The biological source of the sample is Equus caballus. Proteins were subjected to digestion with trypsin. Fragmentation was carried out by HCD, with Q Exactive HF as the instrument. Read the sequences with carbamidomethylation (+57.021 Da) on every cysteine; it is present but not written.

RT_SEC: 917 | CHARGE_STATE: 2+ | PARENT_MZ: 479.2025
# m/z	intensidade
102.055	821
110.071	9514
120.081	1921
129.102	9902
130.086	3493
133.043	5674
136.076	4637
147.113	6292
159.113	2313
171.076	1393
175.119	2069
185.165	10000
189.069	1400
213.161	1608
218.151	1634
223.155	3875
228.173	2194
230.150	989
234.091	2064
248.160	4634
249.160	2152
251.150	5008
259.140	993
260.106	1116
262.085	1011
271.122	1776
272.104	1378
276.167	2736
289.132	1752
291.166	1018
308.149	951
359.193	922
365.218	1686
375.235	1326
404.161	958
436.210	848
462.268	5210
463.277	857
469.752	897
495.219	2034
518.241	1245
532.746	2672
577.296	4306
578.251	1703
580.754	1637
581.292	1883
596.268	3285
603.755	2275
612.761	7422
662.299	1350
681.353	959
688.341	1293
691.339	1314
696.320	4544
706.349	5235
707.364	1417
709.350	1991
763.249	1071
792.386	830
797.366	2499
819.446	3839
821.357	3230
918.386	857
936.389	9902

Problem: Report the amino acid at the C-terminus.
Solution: Lysine, symbol K.

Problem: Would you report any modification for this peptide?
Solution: None to report.

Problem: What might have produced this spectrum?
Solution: CTDTDFAK, probability 0.99

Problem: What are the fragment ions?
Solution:
imm F 120.08
y1-H2O+ 129.10
y1-NH3+ 130.09
a1+ 133.04
y1+ 147.11
y2+ 218.15
a2+ 234.09
b2+ 262.09
y3+ 365.22
y5+ 581.29
y6+ 696.32
y7+ 797.37

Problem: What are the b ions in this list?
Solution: b2.